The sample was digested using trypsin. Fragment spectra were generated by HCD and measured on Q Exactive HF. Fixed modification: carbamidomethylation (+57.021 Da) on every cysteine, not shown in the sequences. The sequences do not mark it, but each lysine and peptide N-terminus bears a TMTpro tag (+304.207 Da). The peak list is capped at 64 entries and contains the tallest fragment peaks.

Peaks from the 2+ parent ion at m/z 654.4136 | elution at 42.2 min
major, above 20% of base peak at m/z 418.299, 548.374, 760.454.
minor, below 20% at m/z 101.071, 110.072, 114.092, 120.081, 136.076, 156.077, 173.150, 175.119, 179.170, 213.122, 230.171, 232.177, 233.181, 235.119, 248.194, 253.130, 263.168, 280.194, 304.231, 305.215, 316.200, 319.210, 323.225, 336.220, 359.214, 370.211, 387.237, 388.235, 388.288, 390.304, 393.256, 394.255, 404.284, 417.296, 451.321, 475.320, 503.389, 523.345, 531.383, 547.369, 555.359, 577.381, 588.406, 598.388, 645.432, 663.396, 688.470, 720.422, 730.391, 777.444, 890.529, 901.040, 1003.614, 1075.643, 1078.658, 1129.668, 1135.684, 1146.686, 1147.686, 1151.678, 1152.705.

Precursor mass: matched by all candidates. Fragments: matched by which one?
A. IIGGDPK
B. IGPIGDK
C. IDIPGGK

Answer: A

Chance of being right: 99%
Interpreted peaks:
intact tag	305.215
a1	390.304
b1	418.299
y1	451.321
a2	503.389
b2	531.383
y2	548.374
b3	588.406
b4	645.432
y3	663.396
y4	720.422
b5	760.454
y5	777.444
y6	890.529